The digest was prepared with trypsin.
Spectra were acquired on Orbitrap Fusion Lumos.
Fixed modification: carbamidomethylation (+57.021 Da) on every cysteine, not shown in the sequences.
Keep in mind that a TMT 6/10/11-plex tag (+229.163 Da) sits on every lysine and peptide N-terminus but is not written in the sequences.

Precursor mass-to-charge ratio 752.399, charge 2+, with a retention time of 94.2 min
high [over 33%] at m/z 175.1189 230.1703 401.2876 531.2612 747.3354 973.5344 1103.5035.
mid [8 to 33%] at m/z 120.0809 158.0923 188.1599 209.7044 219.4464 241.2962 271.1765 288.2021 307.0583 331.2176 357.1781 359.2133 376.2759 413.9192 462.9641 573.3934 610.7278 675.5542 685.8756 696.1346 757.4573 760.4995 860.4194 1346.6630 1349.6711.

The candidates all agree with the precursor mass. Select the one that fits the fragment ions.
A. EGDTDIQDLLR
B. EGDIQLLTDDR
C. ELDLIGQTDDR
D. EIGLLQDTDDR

A, that is, EGDTDIQDLLR.

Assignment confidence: almost certain, 99%
Ions assigned: 747.3354 b5, 175.1189 y1, 401.2876 y3, 1103.5035 b8, 230.1703 cleaved tag, 531.2612 b3, 973.5344 y8, 757.4573 y6, 331.2176 a1, 158.0923 y1-17, 359.2133 b1, 271.1765 y2-17, 357.1781 internal DIQ, 288.2021 y2, 860.4194 b6